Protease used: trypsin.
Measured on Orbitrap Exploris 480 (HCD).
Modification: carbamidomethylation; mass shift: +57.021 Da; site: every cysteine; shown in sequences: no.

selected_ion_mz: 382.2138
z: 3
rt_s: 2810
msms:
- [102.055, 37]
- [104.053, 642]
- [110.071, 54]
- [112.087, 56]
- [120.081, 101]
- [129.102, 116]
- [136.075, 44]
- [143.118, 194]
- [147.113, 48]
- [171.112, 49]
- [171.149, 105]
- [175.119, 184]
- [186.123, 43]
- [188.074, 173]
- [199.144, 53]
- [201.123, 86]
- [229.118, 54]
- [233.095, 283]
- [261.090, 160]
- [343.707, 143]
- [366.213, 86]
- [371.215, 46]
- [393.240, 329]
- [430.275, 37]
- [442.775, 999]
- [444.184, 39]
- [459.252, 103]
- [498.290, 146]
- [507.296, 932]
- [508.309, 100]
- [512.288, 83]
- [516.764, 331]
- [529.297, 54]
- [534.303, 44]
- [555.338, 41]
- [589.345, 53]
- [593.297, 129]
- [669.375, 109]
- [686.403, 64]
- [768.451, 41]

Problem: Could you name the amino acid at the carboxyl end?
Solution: Arginine, i.e. R.

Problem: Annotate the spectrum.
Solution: 175.119 [y1 +R], 686.403 [y6], 343.707 [y6^2], 393.240 [y7^2 +V], 442.775 [y8^2 +V], 507.296 [y9^2 +E], 261.090 [b2 +ME], 371.215 [y3-NH3], 555.338 [y5-NH3], 669.375 [y6-NH3], 768.451 [y7-NH3], 498.290 [y9-H2O^2], 233.095 [a2], 143.118 [LG-CO internal], 171.112 [LG internal], 171.149 [VV-CO internal], 199.144 [VV internal], 201.123 [EV-CO internal], 229.118 [EV internal], 102.055 [immonium E], 104.053 [immonium M], 112.087 [immonium R-NH3]

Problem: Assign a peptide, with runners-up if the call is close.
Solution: MEVVNALGRR (0.95)

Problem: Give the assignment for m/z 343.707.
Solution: m/z: 343.707 | Ion: y6^2 | Description: the last 6 residues (NALGRR), charge 2+